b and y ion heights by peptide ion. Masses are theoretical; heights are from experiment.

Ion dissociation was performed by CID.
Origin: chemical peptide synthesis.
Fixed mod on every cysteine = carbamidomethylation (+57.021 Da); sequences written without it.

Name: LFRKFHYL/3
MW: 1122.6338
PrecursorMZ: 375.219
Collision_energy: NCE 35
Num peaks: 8
132.1019 2 y1
295.1652 10 y2
346.7158 2 b5(2+)
354.1974 1 y5(2+)
415.2452 50 b6(2+)
432.2242 7 y3
496.7769 35 b7(2+)
505.7822 100 y7(2+)

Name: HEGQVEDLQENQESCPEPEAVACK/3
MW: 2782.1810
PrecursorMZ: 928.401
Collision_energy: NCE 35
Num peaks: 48
307.1435 5 y2
378.1806 23 y3
387.6944 2 y7(2+)
452.1888 2 b4
477.2490 7 y4
500.7420 16 y9(2+)
548.2861 8 y5
551.2573 4 b5
580.7574 11 y10(2+)
583.2596 2 b10(2+)
624.2734 4 y11(2+)
640.2811 2 b11(2+)
677.3287 2 y6
680.2998 6 b6
688.7947 2 y12(2+)
704.3104 11 b12(2+)
752.8240 6 y13(2+)
768.8317 28 b13(2+)
774.3815 43 y7
795.3268 7 b7
809.8455 11 y14(2+)
812.3477 19 b14(2+)
874.3667 20 y15(2+)
892.3630 65 b15(2+)
903.4241 2 y8
908.4108 13 b8
994.9380 4 y17(2+)
1000.4768 100 y9
1005.4107 33 b17(2+)
1036.4694 13 b9
1052.4515 6 y18(2+)
1116.9728 4 y19(2+)
1118.4584 13 b19(2+)
1153.9769 20 b20(2+)
1160.5074 16 y10
1165.5120 11 b10
1166.5071 6 y20(2+)
1203.5111 89 b21(2+)
1230.5363 4 y21(2+)
1239.0297 18 b22(2+)
1247.5394 22 y11
1279.5549 5 b11
1319.0450 11 b23(2+)
1376.5820 7 y12
1407.6135 5 b12
1536.6561 5 b13
1623.6881 5 b14
1783.7188 7 b15

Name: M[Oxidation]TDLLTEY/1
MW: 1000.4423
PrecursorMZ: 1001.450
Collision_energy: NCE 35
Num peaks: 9
364.1173 8 b3
412.1714 2 y3
477.2014 18 b4
525.2555 3 y4
590.2854 42 b5
638.3396 4 y5
691.3331 31 b6
753.3665 2 y6
820.3757 100 b7

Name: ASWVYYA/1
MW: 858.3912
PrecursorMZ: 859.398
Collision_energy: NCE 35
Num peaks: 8
345.1557 4 b3
416.1816 5 y3
444.2242 15 b4
515.2500 4 y4
607.2875 51 b5
701.3293 5 y5
770.3508 100 b6
788.3614 3 y6

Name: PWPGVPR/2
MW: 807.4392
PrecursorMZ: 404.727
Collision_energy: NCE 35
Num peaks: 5
263.1608 2 y5(2+)
284.1393 64 b2
356.2005 2 y6(2+)
428.2616 2 y4
525.3143 100 y5

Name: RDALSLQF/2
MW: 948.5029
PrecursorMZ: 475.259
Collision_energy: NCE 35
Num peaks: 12
166.0863 47 y1
294.1448 22 y2
328.6899 16 b6(2+)
343.1725 3 b3
392.7192 61 b7(2+)
407.2289 6 y3
456.2565 19 b4
494.2609 8 y4
543.2885 20 b5
607.3450 2 y5
656.3726 41 b6
784.4312 100 b7

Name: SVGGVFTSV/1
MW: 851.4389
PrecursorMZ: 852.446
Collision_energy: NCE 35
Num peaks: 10
301.1506 3 b4
400.2191 24 b5
453.2344 44 y4
547.2875 37 b6
552.3028 7 y5
609.3243 8 y6
648.3351 100 b7
666.3457 73 y7
735.3672 85 b8
765.4141 3 y8

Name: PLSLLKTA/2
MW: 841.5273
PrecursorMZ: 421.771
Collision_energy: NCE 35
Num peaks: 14
191.1026 16 y2
211.1441 33 b2
298.1761 11 b3
319.1976 9 y3
373.2445 1 y7(2+)
377.2471 25 b7(2+)
411.2602 5 b4
432.2816 8 y4
524.3442 14 b5
545.3657 8 y5
632.3978 100 y6
652.4392 27 b6
745.4818 8 y7
753.4869 3 b7

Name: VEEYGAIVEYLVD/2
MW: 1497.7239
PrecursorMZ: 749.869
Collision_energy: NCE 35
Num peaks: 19
233.1132 6 y2
346.1973 9 y3
358.1609 6 b3
509.2606 15 y4
521.2242 9 b4
578.2457 6 b5
638.3032 52 y5
649.2828 48 b6
737.3716 100 y6
762.3668 70 b7
850.4557 39 y7
861.4352 64 b8
921.4928 3 y8
978.5142 9 y9
990.4778 27 b9
1141.5775 6 y10
1153.5411 12 b10
1266.6252 36 b11
1270.6201 3 y11

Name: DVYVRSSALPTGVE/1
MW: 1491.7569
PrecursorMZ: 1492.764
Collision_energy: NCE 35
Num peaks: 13
502.2508 3 y5
633.3355 4 b5
720.3675 2 b6
807.3995 1 b7
878.4366 4 b8
991.5208 6 b9
1016.5371 3 y10
1115.6055 3 y11
1189.6212 2 b11
1246.6426 5 b12
1278.6688 5 y12
1345.7111 15 b13
1377.7373 100 y13

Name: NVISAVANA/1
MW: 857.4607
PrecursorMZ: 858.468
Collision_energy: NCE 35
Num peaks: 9
327.2027 4 b3
445.2405 5 y5
485.2718 10 b5
532.2725 21 y6
584.3402 100 b6
645.3566 12 y7
655.3774 60 b7
744.4250 7 y8
769.4203 80 b8

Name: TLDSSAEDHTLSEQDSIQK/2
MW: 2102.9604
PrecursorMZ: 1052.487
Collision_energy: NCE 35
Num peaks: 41
330.1660 5 b3
388.2554 7 y3
475.2875 92 y4
504.2300 3 b5
529.2253 3 b10(2+)
574.7933 10 y10(2+)
575.2672 7 b6
585.7673 3 b11(2+)
590.3144 23 y5
643.3228 3 y11(2+)
700.8362 23 y12(2+)
704.3098 7 b7
718.3730 30 y6
765.3575 3 y13(2+)
800.8761 25 y14(2+)
815.3474 3 b15(2+)
819.3367 27 b8
844.3921 10 y15(2+)
847.4156 33 y7
887.9081 62 y16(2+)
915.4054 2 b17(2+)
934.4476 100 y8
945.4216 63 y17(2+)
956.3956 62 b9
979.4347 8 b18(2+)
1057.4432 8 b10
1148.5793 77 y10
1170.5273 57 b11
1257.5593 17 b12
1285.6383 78 y11
1386.6019 45 b13
1400.6652 70 y12
1514.6605 23 b14
1529.7078 25 y13
1600.7449 10 y14
1629.6875 87 b15
1687.7770 5 y15
1716.7195 7 b16
1829.8036 30 b17
1889.8359 3 y17
1957.8622 3 b18